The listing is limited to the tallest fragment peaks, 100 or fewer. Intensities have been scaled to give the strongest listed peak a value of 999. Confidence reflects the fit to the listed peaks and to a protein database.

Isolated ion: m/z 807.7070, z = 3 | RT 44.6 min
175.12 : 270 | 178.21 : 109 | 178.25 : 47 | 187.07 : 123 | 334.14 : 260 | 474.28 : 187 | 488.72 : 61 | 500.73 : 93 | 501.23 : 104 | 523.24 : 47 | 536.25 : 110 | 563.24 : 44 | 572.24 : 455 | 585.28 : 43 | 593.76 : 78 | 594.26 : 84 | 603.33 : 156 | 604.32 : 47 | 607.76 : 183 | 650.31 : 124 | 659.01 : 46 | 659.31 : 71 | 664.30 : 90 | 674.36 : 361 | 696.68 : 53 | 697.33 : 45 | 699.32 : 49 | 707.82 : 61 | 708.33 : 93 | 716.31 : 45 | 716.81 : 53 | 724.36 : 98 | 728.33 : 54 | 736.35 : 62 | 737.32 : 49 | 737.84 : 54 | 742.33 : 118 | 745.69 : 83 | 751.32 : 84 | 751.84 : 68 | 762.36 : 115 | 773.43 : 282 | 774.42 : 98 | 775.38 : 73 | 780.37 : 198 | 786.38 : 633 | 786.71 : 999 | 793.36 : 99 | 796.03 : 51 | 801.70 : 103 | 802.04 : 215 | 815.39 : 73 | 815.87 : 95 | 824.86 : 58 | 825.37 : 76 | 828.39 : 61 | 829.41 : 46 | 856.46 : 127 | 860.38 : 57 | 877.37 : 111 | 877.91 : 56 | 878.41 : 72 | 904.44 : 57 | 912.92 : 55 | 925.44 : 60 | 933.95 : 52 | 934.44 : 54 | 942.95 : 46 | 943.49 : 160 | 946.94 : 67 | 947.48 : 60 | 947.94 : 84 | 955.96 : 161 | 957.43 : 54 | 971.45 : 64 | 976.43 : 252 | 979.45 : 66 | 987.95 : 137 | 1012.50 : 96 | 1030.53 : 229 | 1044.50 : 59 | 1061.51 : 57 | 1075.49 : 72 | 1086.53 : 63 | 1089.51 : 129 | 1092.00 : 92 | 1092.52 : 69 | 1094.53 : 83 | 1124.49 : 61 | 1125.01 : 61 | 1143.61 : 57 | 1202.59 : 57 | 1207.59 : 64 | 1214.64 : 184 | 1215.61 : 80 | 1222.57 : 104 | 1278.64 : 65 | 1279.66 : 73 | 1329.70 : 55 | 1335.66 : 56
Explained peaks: 175.12 (y1), 187.07 (b2), 334.14 (b3), 474.28 (y4), 603.33 (y5), 604.32 (y11++), 674.36 (y6), 716.31 (y13++), 745.69 (y20+++), 773.43 (y7), 786.38 (precursor-CH4SO+++), 786.71 (precursor-CH4SO+++ M+1), 801.70 (precursor-H2O+++), 802.04 (precursor-NH3+++), 828.39 (y15-NH3++), 860.38 (b8-NH3), 878.41 (y16-H2O++), 943.49 (y9-CH4SO), 979.45 (y18-NH3++), 987.95 (y18++), 1012.50 (y19-CH4SO++), 1030.53 (y10-CH4SO), 1044.50 (y19++), 1094.53 (y10), 1207.59 (y11), 1278.64 (y12)
Best match: GEFLSNTQLDALSSM[Oxidation]VAEGNKR with a calcium ion in place of two protons (+37.947 Da) (unlocalised) - highly likely, 90%
Precursor neutral mass: 2420.099 Da

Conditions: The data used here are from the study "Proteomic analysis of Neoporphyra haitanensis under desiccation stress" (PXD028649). Taxon: Pyropia haitanensis. Digestion enzyme: trypsin. Instrument = Orbitrap Fusion Lumos; fragmentation = HCD.